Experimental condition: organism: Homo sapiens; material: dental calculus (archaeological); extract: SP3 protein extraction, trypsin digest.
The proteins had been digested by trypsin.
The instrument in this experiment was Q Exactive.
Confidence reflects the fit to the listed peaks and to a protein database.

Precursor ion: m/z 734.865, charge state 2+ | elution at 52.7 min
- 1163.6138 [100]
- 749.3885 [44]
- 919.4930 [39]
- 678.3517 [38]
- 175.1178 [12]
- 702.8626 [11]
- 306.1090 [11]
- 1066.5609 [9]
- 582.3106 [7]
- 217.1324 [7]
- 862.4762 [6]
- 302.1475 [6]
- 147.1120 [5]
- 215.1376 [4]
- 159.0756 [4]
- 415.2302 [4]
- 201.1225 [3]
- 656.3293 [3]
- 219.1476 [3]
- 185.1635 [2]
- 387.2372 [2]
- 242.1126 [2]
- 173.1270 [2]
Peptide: SSMPFGIAPTGFTR
Probability: 0.60
Could also be: SAM[Oxidation]PFGIAPTGFTR, 0.30
Another sequence also explains some of the peaks.
Assignments (best match): 159.08 = int. TG, 175.12 = y(1), 302.15 = int. PFG, 306.11 = b(3), 415.23 = int. PFGI, 582.31 = y(11)(2+), 678.35 = y(6), 749.39 = y(7), 862.48 = y(8), 919.49 = y(9), 1066.56 = y(10), 1163.61 = y(11)